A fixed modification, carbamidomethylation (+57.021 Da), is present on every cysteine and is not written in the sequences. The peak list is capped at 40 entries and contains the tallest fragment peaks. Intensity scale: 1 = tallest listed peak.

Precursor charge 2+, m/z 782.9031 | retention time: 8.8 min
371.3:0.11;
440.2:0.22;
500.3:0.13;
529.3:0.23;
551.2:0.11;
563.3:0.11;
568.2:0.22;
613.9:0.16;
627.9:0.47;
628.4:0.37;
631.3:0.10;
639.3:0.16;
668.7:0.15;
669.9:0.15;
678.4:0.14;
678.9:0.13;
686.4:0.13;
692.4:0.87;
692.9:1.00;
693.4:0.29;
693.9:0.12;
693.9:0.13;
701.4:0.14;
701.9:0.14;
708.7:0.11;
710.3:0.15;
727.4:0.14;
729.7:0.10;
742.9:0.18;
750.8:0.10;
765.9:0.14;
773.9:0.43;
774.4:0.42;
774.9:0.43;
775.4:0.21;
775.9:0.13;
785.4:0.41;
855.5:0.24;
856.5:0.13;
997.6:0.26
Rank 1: GGKKENLKAAQEEY
Chance of being right: 99%
Modified residues: none | Theoretical neutral mass: 1563.7893 Da | Mass error: +1.5 ppm | Cleavages seen: 8 of 13 | From protein: Fructose-bisphosphate aldolase A (ALDOA, P04075) | Precursor neutral mass: 1563.792 Da | Order not fixed by the main ion series: G1-K4, N6-L7, E13-Y14
Annotation: 371.3 b4 | 440.2 y3 | 500.3 b5 | 551.2 y4-NH3 | 568.2 y4 | 627.9 b12^2 | 639.3 y5 | 710.3 y6 | 727.4 b7 | 773.9 precursor-H2O^2 | 855.5 b8 | 856.5 b8+i | 997.6 b10

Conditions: Derived from Homo sapiens. Proteogenomic atlas of the healthy human neural retina, combining long-read RNA sequencing, whole-genome sequencing and shotgun proteomics to find novel transcript and protein isoforms. Neural retina from three donors without visual impairment was digested with several proteases to maximise coverage and searched against a custom database of predicted novel open reading frames. Sample details: material: neural retina; clinical group: healthy (no visual impairment). The protease used was chymotrypsin. Recorded on timsTOF Pro 2. Expect fragment mass errors of up to 0.5 m/z.